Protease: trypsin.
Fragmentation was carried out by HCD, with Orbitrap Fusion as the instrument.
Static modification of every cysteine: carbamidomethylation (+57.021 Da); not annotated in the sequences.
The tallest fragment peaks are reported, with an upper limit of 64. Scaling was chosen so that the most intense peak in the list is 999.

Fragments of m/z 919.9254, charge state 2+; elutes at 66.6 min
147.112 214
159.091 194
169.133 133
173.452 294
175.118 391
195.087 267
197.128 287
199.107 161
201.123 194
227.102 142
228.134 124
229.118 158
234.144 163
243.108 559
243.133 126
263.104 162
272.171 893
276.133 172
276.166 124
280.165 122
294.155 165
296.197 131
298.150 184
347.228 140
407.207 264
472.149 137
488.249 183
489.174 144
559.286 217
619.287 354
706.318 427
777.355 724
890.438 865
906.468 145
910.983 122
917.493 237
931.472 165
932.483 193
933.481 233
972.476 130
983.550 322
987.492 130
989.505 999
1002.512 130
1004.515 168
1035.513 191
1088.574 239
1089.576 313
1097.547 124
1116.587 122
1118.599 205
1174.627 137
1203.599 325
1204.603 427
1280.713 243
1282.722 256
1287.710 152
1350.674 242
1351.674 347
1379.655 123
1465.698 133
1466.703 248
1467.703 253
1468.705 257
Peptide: AGNMDFDVVIASPDTMR (prob. 99%)
Mods: none
Theoretical neutral mass: 1837.8339 Da
Bond coverage: 12 of 16
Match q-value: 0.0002
Precursor neutral mass: 1837.836 Da
Peak labels: 175.118 = y(1), 243.108 = b(3), 407.207 = y(3), 472.149 = b(5)-NH3, 489.174 = b(5), 619.287 = y(5), 706.318 = y(6), 777.355 = y(7), 890.438 = y(8), 972.476 = y(9)-NH3, 989.505 = y(9), 1088.574 = y(10), 1089.576 = y(10) M+1, 1203.599 = y(11), 1204.603 = y(11) M+1, 1350.674 = y(12), 1351.674 = y(12) M+1, 1465.698 = y(13)